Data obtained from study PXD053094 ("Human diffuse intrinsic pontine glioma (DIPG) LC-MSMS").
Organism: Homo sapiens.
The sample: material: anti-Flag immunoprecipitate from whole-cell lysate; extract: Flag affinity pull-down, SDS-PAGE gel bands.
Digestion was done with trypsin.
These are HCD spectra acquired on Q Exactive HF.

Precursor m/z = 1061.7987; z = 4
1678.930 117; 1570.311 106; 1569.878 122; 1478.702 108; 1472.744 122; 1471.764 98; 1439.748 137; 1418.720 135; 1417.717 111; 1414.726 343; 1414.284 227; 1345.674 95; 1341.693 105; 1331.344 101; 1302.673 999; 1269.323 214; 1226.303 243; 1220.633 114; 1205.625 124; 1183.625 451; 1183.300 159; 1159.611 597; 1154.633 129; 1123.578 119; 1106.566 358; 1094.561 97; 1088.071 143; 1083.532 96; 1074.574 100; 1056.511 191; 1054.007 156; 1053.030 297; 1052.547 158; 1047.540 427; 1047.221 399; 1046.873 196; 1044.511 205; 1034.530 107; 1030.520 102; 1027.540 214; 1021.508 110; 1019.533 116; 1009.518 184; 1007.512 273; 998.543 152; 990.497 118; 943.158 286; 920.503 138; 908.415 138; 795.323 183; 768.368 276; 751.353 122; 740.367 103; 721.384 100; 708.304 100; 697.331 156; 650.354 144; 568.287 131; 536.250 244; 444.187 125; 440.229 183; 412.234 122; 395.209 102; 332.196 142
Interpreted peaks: 536.250 (y5), 708.304 (y7), 795.323 (y8), 908.415 (y9), 1205.625 (y12), 1439.748 (y14), 943.158 (y26(3+)), 1159.611 (y32(3+)), 1183.300 (y33(3+)), 1226.303 (y34(3+)), 1047.540 (y38(4+)), 440.229 (b4), 568.287 (b5), 697.331 (b6), 768.368 (b7), 1106.566 (b10), 1302.673 (b12), 1417.717 (b13), 1471.764 (b26(2+)), 1046.873 (b28(3+)), 751.353 (b7-17), 412.234 (a4), 444.187 (internal WQE), 650.354 (internal PQLPVD), 1183.625 (y33(3+) M+1), 1418.720 (b13 M+1)
Top candidate: GPVWQEAPQLPVDPHRDTILNAIEQHPVVVISGDTGC(pam)GK
Confidence: less likely, 35%
Could also be: another sequence or form [more likely than not, 65%]
Measured neutral mass: 4243.166 Da